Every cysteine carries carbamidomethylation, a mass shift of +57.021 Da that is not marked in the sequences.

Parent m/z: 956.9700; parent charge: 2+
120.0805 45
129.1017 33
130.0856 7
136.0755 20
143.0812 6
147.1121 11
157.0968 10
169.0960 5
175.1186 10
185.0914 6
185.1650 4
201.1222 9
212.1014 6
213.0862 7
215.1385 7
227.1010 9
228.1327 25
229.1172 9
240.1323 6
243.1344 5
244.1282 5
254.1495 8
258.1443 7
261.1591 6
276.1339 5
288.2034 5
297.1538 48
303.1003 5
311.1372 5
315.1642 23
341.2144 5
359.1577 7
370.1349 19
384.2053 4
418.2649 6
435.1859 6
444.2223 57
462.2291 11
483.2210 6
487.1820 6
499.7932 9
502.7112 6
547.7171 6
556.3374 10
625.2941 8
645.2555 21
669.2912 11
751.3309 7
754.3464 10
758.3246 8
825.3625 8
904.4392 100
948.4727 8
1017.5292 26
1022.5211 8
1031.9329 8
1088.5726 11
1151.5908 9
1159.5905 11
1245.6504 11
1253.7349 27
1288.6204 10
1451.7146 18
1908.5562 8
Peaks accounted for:
m/z 147.1121: y1 +K
m/z 418.2649: y4 +SAI
m/z 904.4392: y8
m/z 1017.5292: y9 +I
m/z 1088.5726: y10 +A
m/z 1159.5905: y11 +A
m/z 1288.6204: y12 +E
m/z 1451.7146: y13 +Y
m/z 157.0968: b1 +[+43.0058]-L
m/z 228.1327: b2 +A
m/z 315.1642: b3 +S
m/z 462.2291: b4 +F
m/z 625.2941: b5 +Y
m/z 754.3464: b6 +E
m/z 825.3625: b7 +A
m/z 130.0856: y1-NH3
m/z 297.1538: b3-H2O
m/z 444.2223: b4-H2O
m/z 129.1017: a1
m/z 948.4727: prec-NH3^2
m/z 143.0812: internal AA
m/z 227.1010: internal PE
m/z 311.1372: internal FY
m/z 435.1859: internal YEAA
m/z 487.1820: internal PEME
m/z 645.2555: internal PEMESA
m/z 120.0805: immonium F
m/z 136.0755: immonium Y
Candidate peptides:
1) [+43.0058]-LASFYEAAIPEMESAIK [almost certain]
PTMs: carbamylation on the N-terminus | Formula: C86H133N19O28S | Precursor mass error: -1.8 ppm | Organism: Homo sapiens

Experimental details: Biological source: Homo sapiens. The sample: run type: fraction series; strain: HEK293; material: cells; dose: 1 mg peptide; fraction: 01. Proteolytic enzyme: trypsin. Spectra were acquired by HCD fragmentation.